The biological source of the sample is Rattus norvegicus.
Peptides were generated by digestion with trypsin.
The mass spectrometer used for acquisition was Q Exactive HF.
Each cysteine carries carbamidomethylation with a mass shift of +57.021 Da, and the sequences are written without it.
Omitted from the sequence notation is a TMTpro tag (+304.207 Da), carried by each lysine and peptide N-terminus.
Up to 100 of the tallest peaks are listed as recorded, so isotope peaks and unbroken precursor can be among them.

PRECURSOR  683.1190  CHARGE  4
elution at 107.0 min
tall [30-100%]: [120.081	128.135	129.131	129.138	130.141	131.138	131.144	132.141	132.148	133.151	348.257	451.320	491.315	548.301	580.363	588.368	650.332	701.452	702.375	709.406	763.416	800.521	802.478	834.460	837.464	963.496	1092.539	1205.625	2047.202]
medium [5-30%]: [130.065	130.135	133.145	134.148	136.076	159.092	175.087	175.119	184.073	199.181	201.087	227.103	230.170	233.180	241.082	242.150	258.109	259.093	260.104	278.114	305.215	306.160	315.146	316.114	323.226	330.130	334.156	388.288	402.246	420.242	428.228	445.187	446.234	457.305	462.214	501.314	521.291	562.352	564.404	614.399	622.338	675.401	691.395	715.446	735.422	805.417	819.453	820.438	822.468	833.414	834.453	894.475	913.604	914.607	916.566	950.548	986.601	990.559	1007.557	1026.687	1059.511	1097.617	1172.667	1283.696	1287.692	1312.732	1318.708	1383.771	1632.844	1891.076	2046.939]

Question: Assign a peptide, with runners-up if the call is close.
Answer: DTELAEELLQWFLQEEK
Estimated confidence: 99%

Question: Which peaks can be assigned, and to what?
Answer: 451.320 y1, 580.363 y2, 709.406 y3, 837.464 y4, 950.548 y5, 1097.617 y6, 1283.696 y7, 420.242 b1, 521.291 b2, 650.332 b3, 763.416 b4, 834.453 b5, 963.496 b6, 1092.539 b7, 1205.625 b8, 1318.708 b9, 1632.844 b11, 562.352 y2-H2O, 691.395 y3-H2O, 819.453 y4-H2O, 820.438 y4-NH3, 622.338 a3, 735.422 a4, 201.087 internal-AE, 241.082 internal-EE-H2O, 242.150 internal-LQ, 258.109 internal-QE, 259.093 internal-EE, 306.160 internal-WF-CO, 315.146 internal-QW, 330.130 internal-AEE, 334.156 internal-WF, 428.228 internal-LQW, 462.214 internal-QWF, 120.081 imm F, 159.092 imm W, 305.215 whole tag, 128.135 reporter ion, 129.131 reporter ion, 129.138 reporter ion, 130.135 reporter ion, 130.141 reporter ion, 131.138 reporter ion, 131.144 reporter ion, 132.141 reporter ion, 132.148 reporter ion, 133.145 reporter ion, 133.151 reporter ion, 134.148 reporter ion

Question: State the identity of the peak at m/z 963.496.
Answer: That's b6 at m/z 963.496, in other words the first 6 residues (DTELAE), charge 1+.

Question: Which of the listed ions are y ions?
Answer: y1, y2, y3, y4, y5, y6 and y7.

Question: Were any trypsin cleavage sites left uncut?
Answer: Missed cleavages: none.

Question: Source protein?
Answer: Clathrin heavy chain 1 (Cltc, P11442), residues 1546 to 1562.